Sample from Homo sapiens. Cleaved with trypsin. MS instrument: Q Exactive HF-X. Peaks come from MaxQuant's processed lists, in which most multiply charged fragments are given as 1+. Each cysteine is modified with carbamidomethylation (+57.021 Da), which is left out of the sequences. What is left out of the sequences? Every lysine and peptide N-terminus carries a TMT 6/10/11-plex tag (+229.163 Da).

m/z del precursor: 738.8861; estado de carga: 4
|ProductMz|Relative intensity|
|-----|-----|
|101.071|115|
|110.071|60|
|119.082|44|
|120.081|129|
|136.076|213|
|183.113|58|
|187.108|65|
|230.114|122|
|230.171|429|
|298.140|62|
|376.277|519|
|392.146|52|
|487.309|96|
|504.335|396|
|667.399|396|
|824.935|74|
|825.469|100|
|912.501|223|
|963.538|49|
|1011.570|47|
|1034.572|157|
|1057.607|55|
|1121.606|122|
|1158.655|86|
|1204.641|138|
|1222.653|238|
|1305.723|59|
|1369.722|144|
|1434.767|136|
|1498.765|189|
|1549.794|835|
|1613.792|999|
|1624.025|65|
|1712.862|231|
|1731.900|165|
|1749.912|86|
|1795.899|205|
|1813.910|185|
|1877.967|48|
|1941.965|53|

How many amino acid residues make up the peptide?
20 residues long.

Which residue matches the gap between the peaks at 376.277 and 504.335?
That is a gap of 128.058, so it matches glutamine (Q) (residue mass 128.059).

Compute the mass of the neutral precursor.
2951.515 Da, i.e. (m/z − 1.00728) × 4.

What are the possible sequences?
M[+15.9949]DKNASTFEDVTQVSSAYQK, 98%

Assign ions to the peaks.
m/z 376.277: y1+
m/z 504.335: y2+
m/z 667.399: y3+
m/z 825.469: y5+
m/z 912.501: y6+
m/z 1011.570: y7+
m/z 963.538: b4+
m/z 1034.572: b5+
m/z 1121.606: b6+
m/z 1222.653: b7+
m/z 1369.722: b8+
m/z 1498.765: b9+
m/z 1613.792: b10+
m/z 1712.862: b11+
m/z 1813.910: b12+
m/z 1941.965: b13+
m/z 487.309: y2-NH3+
m/z 1057.607: b6-CH4SO+
m/z 1158.655: b7-CH4SO+
m/z 1204.641: b7-H2O+
m/z 1305.723: b8-CH4SO+
m/z 1434.767: b9-CH4SO+
m/z 1549.794: b10-CH4SO+
m/z 1749.912: b12-CH4SO+
m/z 1795.899: b12-H2O+
m/z 1877.967: b13-CH4SO+
m/z 187.108: VS internal
m/z 230.114: TQ internal
m/z 392.146: FED internal
m/z 101.071: Q immonium
m/z 120.081: F immonium
m/z 136.076: Y immonium
m/z 230.171: cleaved tag

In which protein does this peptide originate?
Src substrate cortactin (CTTN, Q14247), residues 317 to 336.

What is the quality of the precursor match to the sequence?
Calculation gives m/z 738.8861, hence an error of -0.1 ppm.